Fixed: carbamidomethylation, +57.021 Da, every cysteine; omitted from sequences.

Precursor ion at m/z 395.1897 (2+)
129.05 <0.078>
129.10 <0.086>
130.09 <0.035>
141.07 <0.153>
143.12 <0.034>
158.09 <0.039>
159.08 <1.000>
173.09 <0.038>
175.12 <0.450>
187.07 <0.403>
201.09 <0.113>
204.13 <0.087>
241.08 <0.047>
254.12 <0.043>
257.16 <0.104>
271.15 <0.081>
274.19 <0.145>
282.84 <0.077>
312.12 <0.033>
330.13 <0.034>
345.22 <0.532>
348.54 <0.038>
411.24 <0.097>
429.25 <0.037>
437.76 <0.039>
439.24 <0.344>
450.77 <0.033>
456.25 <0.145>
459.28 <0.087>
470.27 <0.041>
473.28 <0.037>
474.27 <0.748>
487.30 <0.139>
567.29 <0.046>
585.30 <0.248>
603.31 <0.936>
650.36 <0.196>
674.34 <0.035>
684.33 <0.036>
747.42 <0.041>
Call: DAEEAVR (firm, 99%)
Cleavages seen: 6 of 6 | From protein: Propionyl-CoA carboxylase alpha chain, mitochondrial (PCCA, P05165) | Location: 201-207 | Observed mass: 788.365 Da
Interpreted peaks:
mz,ion
159.08,a2
603.31,y5
474.27,y4
345.22,y3
175.12,y1
187.07,b2
585.30,y5-H2O
274.19,y2
456.25,y4-H2O
201.09,int(AE)
257.16,y2-NH3
158.09,y1-NH3
173.09,int(AE-CO)
674.34,y6
330.13,int(AEE)
312.12,int(AEE-H2O)

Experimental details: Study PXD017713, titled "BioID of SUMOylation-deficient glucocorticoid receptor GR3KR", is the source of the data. The sample material stems from Homo sapiens. Sample details: strain: Flp-In 293 T-REx; material: cells; genotype: BirA*-GR3KR SUMOylation-deficient glucocorticoid receptor (K277,293,703R), tetracycline-inducible; treatment: dexamethasone; time: 6 h; extract: Strep-Tactin biotin pull-down. Protease: trypsin. The spectra come from LTQ Orbitrap Elite, and fragmentation was by HCD.